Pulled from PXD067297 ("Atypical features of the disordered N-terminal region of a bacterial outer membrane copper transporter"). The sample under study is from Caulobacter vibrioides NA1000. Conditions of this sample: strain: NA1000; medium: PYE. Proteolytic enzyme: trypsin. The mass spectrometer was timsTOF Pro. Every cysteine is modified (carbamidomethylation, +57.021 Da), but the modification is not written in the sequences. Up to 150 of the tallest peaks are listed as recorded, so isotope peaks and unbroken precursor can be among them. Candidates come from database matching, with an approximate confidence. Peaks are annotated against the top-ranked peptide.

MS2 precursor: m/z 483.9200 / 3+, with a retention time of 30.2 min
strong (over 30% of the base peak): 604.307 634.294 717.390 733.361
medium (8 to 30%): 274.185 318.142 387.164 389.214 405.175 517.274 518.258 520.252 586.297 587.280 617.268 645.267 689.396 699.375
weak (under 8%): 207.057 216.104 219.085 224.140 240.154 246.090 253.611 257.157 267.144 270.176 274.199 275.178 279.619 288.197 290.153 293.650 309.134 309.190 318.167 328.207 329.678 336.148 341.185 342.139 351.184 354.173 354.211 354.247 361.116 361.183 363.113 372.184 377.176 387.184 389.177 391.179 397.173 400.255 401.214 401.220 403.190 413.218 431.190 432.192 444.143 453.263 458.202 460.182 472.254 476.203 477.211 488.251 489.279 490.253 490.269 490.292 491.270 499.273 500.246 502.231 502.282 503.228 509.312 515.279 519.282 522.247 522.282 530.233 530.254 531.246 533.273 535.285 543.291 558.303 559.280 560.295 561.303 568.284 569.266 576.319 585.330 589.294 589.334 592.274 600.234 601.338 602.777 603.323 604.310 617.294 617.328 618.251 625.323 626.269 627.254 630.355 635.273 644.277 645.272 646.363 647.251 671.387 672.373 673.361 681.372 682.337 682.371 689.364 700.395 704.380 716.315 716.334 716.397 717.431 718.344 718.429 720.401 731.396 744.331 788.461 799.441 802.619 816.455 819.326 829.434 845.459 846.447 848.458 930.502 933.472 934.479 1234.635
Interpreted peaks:
ion	m/z
y2	274.185
y3	389.214
y4	520.252
y5	634.294
y6	733.361
y7	846.447
y8	933.472
b4	354.211
b5	517.274
b6	604.310
b7	717.390
b8	816.455
b9	930.502
y2-NH3	257.157
y3-NH3	372.184
y4-NH3	503.228
y5-NH3	617.268
y5-NH3^2+	309.134
y6-NH3	716.334
y10-H2O^2+	568.284
y11-NH3^2+	617.294
b5-NH3	500.246
b6-H2O	586.297
b6-NH3	587.280
b6-H2O^2+	293.650
b7-H2O	699.375
b8-NH3	799.441
a5	489.279
a7	689.396
a8	788.461
internal-NM	246.090
internal-PGY	318.142
internal-NMD	361.116
internal-APGY	389.177
internal-PGYS	405.175
internal-VNMD	460.182
internal-PGYSL	518.258
internal-PGYSLV	617.328
y8 iso1	934.479
Proposed sequence: KAPGYSLVNMDVR (prob. 99%)
Modifications: none | Chemical formula: C63H104N18O19S | Error: -4.4 ppm | Cleavages seen: 8 of 12 | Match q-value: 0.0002 | Source protein: TonB-dependent receptor (CCNA_00210, A0A0H3C4Q2) | Protein positions: 736-748 | Protein's organism: Caulobacter vibrioides